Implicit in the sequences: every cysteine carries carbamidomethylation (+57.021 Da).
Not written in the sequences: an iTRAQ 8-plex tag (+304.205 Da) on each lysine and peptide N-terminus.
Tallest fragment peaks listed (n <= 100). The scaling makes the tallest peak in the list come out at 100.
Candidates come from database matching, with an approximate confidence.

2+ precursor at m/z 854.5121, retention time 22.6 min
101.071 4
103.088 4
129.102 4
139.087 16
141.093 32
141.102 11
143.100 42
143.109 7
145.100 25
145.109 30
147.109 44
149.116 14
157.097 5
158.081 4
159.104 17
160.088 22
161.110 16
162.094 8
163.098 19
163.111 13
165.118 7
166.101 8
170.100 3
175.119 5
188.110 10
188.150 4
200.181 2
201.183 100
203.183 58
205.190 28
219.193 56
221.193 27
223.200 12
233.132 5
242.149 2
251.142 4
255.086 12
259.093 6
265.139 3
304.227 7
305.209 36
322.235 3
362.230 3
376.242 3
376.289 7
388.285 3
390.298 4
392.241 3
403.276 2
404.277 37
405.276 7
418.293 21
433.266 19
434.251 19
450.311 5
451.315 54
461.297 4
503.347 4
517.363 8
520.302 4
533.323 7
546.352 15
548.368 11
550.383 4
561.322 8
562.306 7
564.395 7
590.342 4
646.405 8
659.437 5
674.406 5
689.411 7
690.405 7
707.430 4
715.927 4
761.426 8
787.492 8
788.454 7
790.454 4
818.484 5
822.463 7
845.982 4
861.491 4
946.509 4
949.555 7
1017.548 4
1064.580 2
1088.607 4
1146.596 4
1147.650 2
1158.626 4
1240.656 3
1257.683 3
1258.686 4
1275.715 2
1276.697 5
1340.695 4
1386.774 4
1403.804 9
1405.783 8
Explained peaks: 101.071 [imm Q] | 305.209 [intact tag] | 405.276 [a1] | 433.266 [b1] | 451.315 [y1] | 533.323 [a2] | 550.383 [y2] | 561.322 [b2] | 646.405 [a3] | 674.406 [b3] | 788.454 [b4] | 790.454 [y4-NH3] | 845.982 [precursor-NH3++] | 1158.626 [b7] | 1240.656 [b8-NH3] | 1257.683 [b8] | 1258.686 [b8 isotope]
Assignment: QQLNIQEVK, probable
Mods: only the fixed ones
Elemental formula: C61[13C]14H130N20[15N]2O22
Monoisotopic mass: 1707.0140 Da
Precursor mass error: -2.6 ppm
Backbone bonds with an ion: 6 of 8
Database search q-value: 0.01
Organism: Microcystis aeruginosa
Observed mass: 1707.010 Da

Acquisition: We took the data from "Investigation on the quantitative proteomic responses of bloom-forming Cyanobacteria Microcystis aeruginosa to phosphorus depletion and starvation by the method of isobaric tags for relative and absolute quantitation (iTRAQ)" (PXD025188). Organism(s): Microcystis aeruginosa. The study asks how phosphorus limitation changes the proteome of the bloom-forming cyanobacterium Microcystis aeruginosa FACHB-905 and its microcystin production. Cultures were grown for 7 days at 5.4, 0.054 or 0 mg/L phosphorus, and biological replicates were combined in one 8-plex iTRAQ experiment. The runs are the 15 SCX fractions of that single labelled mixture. Proteins were cut into peptides with trypsin. Recorded with HCD fragmentation (instrument: Q Exactive HF).